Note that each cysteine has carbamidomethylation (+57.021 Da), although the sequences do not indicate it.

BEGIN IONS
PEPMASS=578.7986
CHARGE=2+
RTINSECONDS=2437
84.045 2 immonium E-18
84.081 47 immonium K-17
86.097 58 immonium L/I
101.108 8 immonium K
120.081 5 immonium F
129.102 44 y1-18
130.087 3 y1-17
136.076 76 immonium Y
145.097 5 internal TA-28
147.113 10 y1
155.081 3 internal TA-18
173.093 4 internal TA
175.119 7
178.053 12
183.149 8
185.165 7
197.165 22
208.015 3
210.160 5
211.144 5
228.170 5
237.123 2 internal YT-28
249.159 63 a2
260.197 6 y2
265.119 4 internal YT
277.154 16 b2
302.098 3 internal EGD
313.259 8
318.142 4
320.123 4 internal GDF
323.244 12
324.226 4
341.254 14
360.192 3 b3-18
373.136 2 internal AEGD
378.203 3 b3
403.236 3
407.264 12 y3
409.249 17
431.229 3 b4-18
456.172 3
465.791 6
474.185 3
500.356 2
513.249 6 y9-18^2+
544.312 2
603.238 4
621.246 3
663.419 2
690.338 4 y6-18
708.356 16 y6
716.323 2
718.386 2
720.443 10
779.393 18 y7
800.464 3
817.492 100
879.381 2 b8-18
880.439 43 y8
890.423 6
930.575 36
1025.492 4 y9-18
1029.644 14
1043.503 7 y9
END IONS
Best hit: LYTAEGDFLK
Posterior probability: 99%
Modifications: none
Chemical formula: C54H81N11O17
Share of listed intensity explained: 59%
Bond coverage: 7 of 9
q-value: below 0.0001
Source protein: Fructose-bisphosphate aldolase (RAM_46720, A0A9R0P7S0)
Neutral mass: 1155.583 Da
Probably mixed in: KVLPGYILVR (2+), giving y1 at 175.12, b2 at 228.17, b3 at 341.25, y4 at 500.36, y5 at 663.42, y6 at 720.44, y7 at 817.49, y8 at 930.58, y9 at 1029.64

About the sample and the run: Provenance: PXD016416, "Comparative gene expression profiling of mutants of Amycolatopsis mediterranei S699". Sample species: Amycolatopsis mediterranei S699. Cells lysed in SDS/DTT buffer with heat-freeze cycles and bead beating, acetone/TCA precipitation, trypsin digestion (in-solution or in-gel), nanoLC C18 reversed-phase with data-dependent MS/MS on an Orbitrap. Cleaved with trypsin. Acquired on Q Exactive.